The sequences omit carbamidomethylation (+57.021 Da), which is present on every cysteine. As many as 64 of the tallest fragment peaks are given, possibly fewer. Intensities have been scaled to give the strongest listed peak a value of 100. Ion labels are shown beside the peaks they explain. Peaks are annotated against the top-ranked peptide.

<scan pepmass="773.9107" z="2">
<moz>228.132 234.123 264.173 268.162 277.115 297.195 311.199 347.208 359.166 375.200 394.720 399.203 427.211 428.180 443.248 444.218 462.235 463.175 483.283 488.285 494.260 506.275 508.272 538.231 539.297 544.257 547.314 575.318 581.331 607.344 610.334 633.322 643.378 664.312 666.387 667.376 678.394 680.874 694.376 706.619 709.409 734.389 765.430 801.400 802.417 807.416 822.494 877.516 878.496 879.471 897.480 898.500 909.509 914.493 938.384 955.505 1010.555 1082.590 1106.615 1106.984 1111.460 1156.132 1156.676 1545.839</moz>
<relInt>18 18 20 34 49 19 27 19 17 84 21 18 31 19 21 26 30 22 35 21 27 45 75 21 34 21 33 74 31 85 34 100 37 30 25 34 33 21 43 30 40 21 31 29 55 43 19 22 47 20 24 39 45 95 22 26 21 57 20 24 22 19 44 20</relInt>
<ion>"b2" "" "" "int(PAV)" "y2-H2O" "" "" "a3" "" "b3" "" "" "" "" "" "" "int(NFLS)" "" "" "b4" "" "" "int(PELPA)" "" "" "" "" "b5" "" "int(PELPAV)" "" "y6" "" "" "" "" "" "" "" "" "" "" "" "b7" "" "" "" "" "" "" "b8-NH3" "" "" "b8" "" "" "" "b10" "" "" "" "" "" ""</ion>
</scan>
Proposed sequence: LNFLSPELPAVAEF
Assignment confidence: almost certain, 99%
Molecular formula: C74H111N15O21
Explained intensity: 36%
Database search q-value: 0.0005
From protein: Trifunctional enzyme subunit beta, mitochondrial (Hadhb, Q99JY0)
Specificity: one end was not made by the enzyme

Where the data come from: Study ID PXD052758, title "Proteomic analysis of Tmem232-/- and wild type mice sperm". The specimen is from Mus musculus. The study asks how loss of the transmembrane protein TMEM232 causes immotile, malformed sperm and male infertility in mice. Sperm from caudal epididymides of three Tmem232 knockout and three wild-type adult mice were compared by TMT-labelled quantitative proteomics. The sample: material: sperm from caudal epididymis; time: 8 weeks old; multiplexed genotypes: Tmem232 knockout and wild type. The digesting enzyme was trypsin. MS used: timsTOF Pro. Charge deconvolution was applied to those fragments whose charge was readable.